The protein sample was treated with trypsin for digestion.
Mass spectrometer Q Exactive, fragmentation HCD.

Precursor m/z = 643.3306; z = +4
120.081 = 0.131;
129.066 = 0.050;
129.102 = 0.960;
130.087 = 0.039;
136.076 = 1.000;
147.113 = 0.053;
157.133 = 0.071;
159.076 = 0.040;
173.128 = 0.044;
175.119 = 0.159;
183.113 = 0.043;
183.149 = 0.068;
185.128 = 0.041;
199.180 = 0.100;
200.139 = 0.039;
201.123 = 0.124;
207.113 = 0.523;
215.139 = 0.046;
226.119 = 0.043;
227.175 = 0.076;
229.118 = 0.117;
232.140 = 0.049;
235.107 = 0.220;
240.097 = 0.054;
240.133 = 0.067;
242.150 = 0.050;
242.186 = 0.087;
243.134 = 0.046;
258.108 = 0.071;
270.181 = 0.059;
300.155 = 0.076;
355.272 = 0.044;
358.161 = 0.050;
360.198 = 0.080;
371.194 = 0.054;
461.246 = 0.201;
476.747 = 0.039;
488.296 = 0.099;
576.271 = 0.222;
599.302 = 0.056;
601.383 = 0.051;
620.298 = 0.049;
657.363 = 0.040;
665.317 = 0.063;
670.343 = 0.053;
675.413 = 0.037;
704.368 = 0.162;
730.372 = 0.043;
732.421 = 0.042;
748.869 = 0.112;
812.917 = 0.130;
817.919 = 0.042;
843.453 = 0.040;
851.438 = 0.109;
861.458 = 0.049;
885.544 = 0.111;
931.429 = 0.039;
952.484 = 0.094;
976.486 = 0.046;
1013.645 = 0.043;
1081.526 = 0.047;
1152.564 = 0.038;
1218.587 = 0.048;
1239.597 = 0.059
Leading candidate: YALDLEQIKGTVSAETFKDASQR
Estimated confidence: near certain, 99%
Runners-up: n/a
Chemical formula: C112H180N30O39
Bond coverage: 12 of 22
Precursor neutral mass: 2569.293 Da
Residues the ladder does not order: Y1-A2, L3-I8, G10-V12, A20-Q22
Peak labels:
- 136.076: imm(Y)
- 207.113: a2
- 576.271: y5
- 235.107: b2
- 461.246: y4
- 704.368: y6
- 175.119: y1
- 120.081: imm(F)
- 812.917: y15 2+
- 201.123: internal TV
- 229.118: internal LD
- 748.869: y14 2+
- 851.438: y7
- 952.484: y8
- 300.155: internal ALD
- 258.108: internal EQ
- 157.133: internal AL-CO
- 1239.597: y11
- 240.097: internal EQ-H2O
- 371.194: internal LEQ
- 358.161: internal DLE
- 242.150: internal QI
- 620.298: y11 2+
- 1081.526: y9
- 243.134: internal LE
- 215.139: internal LE-CO
- 173.128: internal TV-CO
- 183.113: internal TV-H2O
- 185.128: internal AL
- 657.363: b12-H2O 2+
- 159.076: internal GT
- 476.747: y8 2+
- 1152.564: y10
Likely also present: IKLLIQNQDEMLKQGR, 3+, precursor 643.03. Ions: y2 232.140, b2 242.186, b3 355.272, y3 360.198, y4 488.296, y6 732.421, y7 861.458, y8 976.486, y10 1218.587